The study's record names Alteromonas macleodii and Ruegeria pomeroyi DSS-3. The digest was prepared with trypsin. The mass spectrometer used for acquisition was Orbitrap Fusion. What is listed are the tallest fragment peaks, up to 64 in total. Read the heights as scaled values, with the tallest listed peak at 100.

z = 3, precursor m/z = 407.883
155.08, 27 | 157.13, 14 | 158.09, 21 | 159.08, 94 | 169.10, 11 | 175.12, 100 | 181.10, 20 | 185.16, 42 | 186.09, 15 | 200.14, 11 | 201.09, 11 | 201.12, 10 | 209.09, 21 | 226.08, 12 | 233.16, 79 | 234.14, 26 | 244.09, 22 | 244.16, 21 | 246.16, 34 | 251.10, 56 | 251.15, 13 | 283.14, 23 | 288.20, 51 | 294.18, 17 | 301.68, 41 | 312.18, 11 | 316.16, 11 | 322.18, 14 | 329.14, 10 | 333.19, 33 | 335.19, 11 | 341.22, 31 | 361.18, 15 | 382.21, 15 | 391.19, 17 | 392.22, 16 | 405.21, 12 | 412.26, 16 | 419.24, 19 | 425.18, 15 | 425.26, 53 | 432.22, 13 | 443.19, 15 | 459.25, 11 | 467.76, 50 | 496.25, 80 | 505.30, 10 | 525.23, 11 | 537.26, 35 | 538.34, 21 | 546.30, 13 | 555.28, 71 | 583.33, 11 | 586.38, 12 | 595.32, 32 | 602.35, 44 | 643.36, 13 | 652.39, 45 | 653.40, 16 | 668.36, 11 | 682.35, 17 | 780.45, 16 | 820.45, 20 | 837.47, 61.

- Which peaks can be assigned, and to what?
  175.12 [y1], 288.20 [y2], 425.26 [y3], 538.34 [y4], 652.39 [y5], 780.45 [y6], 837.47 [y7], 419.24 [y7++], 467.76 [y8++], 312.18 [y8+++], 159.08 [b2], 158.09 [y1-NH3], 382.21 [y6-NH3++], 820.45 [y7-NH3], 459.25 [y8-NH3++], 283.14 [internal PGQ]

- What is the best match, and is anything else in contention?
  {"SAEPGQNLHLR": "99%"}